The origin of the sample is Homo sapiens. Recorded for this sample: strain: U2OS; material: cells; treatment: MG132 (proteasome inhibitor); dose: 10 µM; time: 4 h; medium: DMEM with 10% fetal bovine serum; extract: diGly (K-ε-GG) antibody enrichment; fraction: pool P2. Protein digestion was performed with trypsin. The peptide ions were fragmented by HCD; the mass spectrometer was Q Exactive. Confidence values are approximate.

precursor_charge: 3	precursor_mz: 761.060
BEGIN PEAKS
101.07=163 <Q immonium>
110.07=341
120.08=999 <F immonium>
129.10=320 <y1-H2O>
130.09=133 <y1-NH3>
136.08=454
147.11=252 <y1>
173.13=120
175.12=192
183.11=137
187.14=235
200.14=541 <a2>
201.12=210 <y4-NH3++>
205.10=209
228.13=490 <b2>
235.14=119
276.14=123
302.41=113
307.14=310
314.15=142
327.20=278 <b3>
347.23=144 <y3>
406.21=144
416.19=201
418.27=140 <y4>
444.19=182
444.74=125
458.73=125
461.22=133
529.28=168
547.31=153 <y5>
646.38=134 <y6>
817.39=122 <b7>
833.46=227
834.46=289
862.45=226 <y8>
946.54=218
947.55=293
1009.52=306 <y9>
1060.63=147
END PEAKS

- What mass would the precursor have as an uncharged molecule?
  Multiplying (m/z − 1.00728) by 3 gives a neutral mass of 2280.158 Da.

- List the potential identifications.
  NLVQSM(ox)QVLSGVFTDVEASLK (prob. 0.90)
Probable second peptide in the scan: FGANAILGVSLAVC(cam)K (2+, m/z 760.42): b2 205.10, b3 276.14, y2 307.14, y3 406.21, b5 461.22, y8 833.46, y9 946.54